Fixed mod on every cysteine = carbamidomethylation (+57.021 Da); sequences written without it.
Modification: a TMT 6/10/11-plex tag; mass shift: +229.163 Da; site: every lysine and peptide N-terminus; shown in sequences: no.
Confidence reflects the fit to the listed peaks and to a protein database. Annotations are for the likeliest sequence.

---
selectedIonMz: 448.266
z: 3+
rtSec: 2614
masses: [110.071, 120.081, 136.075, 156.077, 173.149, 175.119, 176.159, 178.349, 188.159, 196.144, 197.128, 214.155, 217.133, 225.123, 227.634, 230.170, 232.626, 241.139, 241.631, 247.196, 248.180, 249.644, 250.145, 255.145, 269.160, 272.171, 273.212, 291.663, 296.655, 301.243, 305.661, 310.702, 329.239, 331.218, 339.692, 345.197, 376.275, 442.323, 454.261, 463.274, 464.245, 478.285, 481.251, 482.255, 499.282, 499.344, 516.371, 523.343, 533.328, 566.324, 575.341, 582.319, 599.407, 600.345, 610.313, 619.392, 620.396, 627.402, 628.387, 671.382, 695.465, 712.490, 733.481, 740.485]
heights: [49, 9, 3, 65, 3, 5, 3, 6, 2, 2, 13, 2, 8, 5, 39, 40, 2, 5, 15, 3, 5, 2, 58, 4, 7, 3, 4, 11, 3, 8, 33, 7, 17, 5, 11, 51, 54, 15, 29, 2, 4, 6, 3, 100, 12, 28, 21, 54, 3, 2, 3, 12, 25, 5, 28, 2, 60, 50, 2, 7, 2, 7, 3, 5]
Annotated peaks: 376.275 y1, 523.343 y2, 620.396 y3, 310.702 y3^2, 733.481 y4, 345.197 b1, 482.255 b2, 241.631 b2^2, 610.313 b3, 305.661 b3^2, 464.245 b2-H2O, 232.626 b2-H2O^2, 296.655 b3-H2O^2, 454.261 a2, 582.319 a3, 110.071 immonium H, 120.081 immonium F, 230.170 tag ion
What it could be:
1. DHQLPFK	99%
Monoisotopic mass: 1341.7811 Da
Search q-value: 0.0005
Precursor neutral mass: 1341.776 Da
Order not shown by the fragments: none

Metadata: The study's record names Homo sapiens and Mus musculus. Conditions of this sample: material: patient-derived xenograft tumor; clinical group: ER-positive breast cancer; fraction: 05. The digest was prepared with trypsin. Instrument: LTQ Orbitrap; fragmentation: HCD.